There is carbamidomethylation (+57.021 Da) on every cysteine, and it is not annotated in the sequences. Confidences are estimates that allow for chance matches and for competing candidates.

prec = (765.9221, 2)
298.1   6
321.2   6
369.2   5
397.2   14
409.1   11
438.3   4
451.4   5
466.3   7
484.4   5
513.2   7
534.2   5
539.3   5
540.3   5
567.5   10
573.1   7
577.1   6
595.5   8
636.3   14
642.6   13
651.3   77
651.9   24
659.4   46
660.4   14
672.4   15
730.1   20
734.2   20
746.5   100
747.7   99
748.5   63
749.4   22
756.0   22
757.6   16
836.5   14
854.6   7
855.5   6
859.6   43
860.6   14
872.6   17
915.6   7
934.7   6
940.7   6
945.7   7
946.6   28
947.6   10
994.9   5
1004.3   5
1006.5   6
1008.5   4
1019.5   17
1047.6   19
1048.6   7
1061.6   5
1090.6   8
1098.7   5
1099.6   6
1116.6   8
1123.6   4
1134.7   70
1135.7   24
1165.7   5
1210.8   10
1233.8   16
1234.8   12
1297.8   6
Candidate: SPIVSTSLSPQLSSK
Estimated probability: 99%
Elemental formula: C66H115N17O24
Calculated monoisotopic mass: 1529.8301 Da
Bonds covered: 9 of 14
Peak labels:
298.1   6 [b3]
321.2   6 [y3]
369.2   5 [a4]
397.2   14 [b4]
409.1   11 [n/a]
438.3   4 [n/a]
451.4   5 [n/a]
466.3   7 [b5-H2O]
484.4   5 [b5]
513.2   7 [n/a]
534.2   5 [n/a]
539.3   5 [n/a]
540.3   5 [n/a]
567.5   10 [b6-H2O]
573.1   7 [n/a]
577.1   6 [n/a]
595.5   8 [n/a]
636.3   14 [n/a]
642.6   13 [n/a]
651.3   77 [n/a]
651.9   24 [n/a]
659.4   46 [y6]
660.4   14 [y6 isotope]
672.4   15 [b7]
730.1   20 [n/a]
734.2   20 [n/a]
746.5   100 [y7]
747.7   99 [n/a]
748.5   63 [n/a]
749.4   22 [n/a]
756.0   22 [n/a]
757.6   16 [n/a]
836.5   14 [n/a]
854.6   7 [b9-H2O]
855.5   6 [n/a]
859.6   43 [y8]
860.6   14 [y8 isotope]
872.6   17 [b9]
915.6   7 [n/a]
934.7   6 [n/a]
940.7   6 [n/a]
945.7   7 [n/a]
946.6   28 [y9]
947.6   10 [y9 isotope]
994.9   5 [n/a]
1004.3   5 [n/a]
1006.5   6 [n/a]
1008.5   4 [n/a]
1019.5   17 [n/a]
1047.6   19 [y10]
1048.6   7 [y10 isotope]
1061.6   5 [n/a]
1090.6   8 [n/a]
1098.7   5 [n/a]
1099.6   6 [n/a]
1116.6   8 [y11-H2O]
1123.6   4 [n/a]
1134.7   70 [y11]
1135.7   24 [y11 isotope]
1165.7   5 [n/a]
1210.8   10 [b12]
1233.8   16 [y12]
1234.8   12 [y12 isotope]
1297.8   6 [b13]

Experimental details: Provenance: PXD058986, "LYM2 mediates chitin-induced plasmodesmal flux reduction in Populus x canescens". The analysed material came from Populus tremula x Populus alba. The study asks whether poplar LYM2 paralogs and PcLYM2-2 splice variants are made as proteins and bind chitin. Leaf protein extracts of soil-grown grey poplar were enriched on chitin magnetic beads, and the pull-downs were separated by SDS-PAGE, digested in-gel and analysed by LC-MS/MS; there is no control group. Recorded for this sample: strain: INRA 717-1B4; material: leaf; extract: chitin bead affinity pull-down, SDS-PAGE gel slice in-gel tryptic digest. Protease: trypsin. Which instrument? LTQ Orbitrap Velos. Fragment m/z values are accurate only to about 0.5.